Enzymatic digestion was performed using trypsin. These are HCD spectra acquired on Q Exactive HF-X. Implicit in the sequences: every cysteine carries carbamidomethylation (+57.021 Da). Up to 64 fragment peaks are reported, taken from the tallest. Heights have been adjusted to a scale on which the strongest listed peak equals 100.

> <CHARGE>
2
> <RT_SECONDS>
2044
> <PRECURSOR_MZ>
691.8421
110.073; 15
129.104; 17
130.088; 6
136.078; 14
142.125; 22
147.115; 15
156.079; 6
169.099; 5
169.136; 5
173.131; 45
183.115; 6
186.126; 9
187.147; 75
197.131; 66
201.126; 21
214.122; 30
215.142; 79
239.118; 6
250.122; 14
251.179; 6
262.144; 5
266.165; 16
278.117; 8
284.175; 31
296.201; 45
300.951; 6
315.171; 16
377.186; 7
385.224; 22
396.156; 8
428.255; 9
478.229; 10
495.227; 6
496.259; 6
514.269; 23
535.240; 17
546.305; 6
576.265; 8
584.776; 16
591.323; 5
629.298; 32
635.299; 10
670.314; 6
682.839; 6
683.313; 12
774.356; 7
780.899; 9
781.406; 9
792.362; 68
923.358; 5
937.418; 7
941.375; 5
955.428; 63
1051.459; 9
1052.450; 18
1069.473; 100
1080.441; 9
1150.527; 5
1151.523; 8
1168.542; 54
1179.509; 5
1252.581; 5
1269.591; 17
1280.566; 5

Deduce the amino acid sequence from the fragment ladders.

Neutral mass 1381.670 Da (precursor m/z 691.8421, 2+).

y ions in order from the C-terminus, measured from water plus a proton (19.018):
y1 147.115: +128.097 = K
y2 284.175: +137.060 = H
y3 385.224: +101.049 = T
y4 514.269: +129.045 = E
y5 629.298: +115.029 = D
y6 792.362: +163.064 = Y
y7 955.428: +163.066 = Y
y8 1069.473: +114.045 = N
y9 1168.542: +99.069 = V
y10 1269.591: +101.049 = T
What is left from the last y ion to MH+: 113.09 = L/I

Series: b; read from: N-terminus; start: a proton (1.007):
b2 215.142: +214.135 = possibly L/I + T
b4 428.255: +213.113 = possibly G + R, or N + V
b5 591.323: +163.068 = Y

For the matched peptide, ITVNYYDETHK, the calculated mass is 1381.651 Da. Note that the steps do not separate L from I.

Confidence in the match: confident
Interpreted peaks: 110.073 is imm H, 129.104 is y1-H2O, 130.088 is y1-NH3, 136.078 is imm Y, 147.115 is y1, 173.131 is int(TV-CO), 183.115 is int(TV-H2O), 186.126 is int(VN-CO), 187.147 is a2, 197.131 is b2-H2O, 201.126 is int(TV), 214.122 is int(VN), 215.142 is b2, 239.118 is int(TH), 250.122 is int(NY-CO), 266.165 is y2-H2O, 278.117 is int(NY), 284.175 is y2, 296.201 is b3-H2O, 315.171 is int(TVN), 377.186 is int(VNY), 385.224 is y3, 428.255 is b4, 496.259 is y4-H2O, 514.269 is y4, 535.240 is y8++, 576.265 is y9-NH3++, 584.776 is y9++, 591.323 is b5, 629.298 is y5, 635.299 is y10++, 682.839 is precursor-H2O++, 774.356 is y6-H2O, 792.362 is y6, 937.418 is y7-H2O, 955.428 is y7, 1051.459 is y8-H2O, 1052.450 is y8-NH3, 1069.473 is y8, 1150.527 is y9-H2O, 1151.523 is y9-NH3, 1168.542 is y9, 1269.591 is y10